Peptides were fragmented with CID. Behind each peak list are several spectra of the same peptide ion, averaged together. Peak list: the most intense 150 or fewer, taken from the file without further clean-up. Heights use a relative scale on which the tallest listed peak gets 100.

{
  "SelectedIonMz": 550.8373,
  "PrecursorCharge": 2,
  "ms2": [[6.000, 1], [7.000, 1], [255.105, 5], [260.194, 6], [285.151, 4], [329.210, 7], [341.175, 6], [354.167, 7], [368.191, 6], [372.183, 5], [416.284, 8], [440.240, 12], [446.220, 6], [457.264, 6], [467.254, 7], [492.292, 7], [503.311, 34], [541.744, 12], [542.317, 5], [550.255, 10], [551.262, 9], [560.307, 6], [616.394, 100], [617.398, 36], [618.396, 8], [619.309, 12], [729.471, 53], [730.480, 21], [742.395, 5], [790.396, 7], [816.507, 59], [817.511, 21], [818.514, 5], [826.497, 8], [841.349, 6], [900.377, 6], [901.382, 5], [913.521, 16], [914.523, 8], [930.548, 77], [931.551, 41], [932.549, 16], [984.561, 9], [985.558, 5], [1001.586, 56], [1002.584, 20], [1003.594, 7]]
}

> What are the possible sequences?
VANSILSGVLK
ID confidence: secure, 99%

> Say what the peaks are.
260.194 y2
285.151 b3
372.183 b4
416.284 y4
457.264 y9-NH3 2+
467.254 b5-H2O
492.292 y10-H2O 2+
503.311 y5
542.317 p-NH3 2+
616.394 y6
617.398 y6 iso1
618.396 y6 iso2
729.471 y7
730.480 y7 iso1
742.395 b8
816.507 y8
817.511 y8 iso1
818.514 y8 iso2
913.521 y9-NH3
914.523 y9-NH3 iso1
930.548 y9
931.551 y9 iso1
932.549 y9 iso2
984.561 y10-NH3
985.558 y10-NH3 iso1
1001.586 y10
1002.584 y10 iso1
1003.594 y10 iso2

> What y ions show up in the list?
y2, y4, y5, y6, y7, y8, y9 and y10.

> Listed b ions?
b3, b4 and b8.